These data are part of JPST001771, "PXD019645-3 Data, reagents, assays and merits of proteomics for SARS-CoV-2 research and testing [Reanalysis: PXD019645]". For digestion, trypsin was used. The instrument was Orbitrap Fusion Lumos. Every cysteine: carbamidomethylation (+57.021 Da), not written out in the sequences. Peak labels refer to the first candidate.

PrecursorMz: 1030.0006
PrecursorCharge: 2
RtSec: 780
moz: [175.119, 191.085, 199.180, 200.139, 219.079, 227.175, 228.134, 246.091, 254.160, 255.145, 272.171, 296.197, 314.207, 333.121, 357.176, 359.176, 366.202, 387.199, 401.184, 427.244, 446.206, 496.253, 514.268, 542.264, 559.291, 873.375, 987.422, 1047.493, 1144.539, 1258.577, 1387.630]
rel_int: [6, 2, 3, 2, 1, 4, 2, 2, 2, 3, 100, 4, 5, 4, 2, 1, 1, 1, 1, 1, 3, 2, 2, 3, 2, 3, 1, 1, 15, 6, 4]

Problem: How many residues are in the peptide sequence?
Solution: Residue count: 18.

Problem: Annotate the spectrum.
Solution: 175.12 [y_1]; 272.17 [y_2]; 387.20 [y_3]; 1047.49 [y_9]; 1144.54 [y_10]; 1258.58 [y_11]; 1387.63 [y_12]; 227.18 [b_2]; 314.21 [b_3]; 559.29 [b_5]; 254.16 [y_2-H2O]; 255.15 [y_2-NH3]; 296.20 [b_3-H2O]; 542.26 [b_5-NH3]; 199.18 [a_2]; 191.09 [int. SM-CO]; 200.14 [int. NL-CO]; 219.08 [int. SM]; 228.13 [int. NL]; 246.09 [int. MN]; 333.12 [int. SMN]; 357.18 [int. NLE]; 359.18 [int. MNL]; 446.21 [int. LSMN]

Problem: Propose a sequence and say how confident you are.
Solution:
1. LLSMNLENPSCNSVLDPR: very high

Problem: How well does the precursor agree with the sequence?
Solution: Calculated m/z: 1030.0010; error: -0.4 ppm.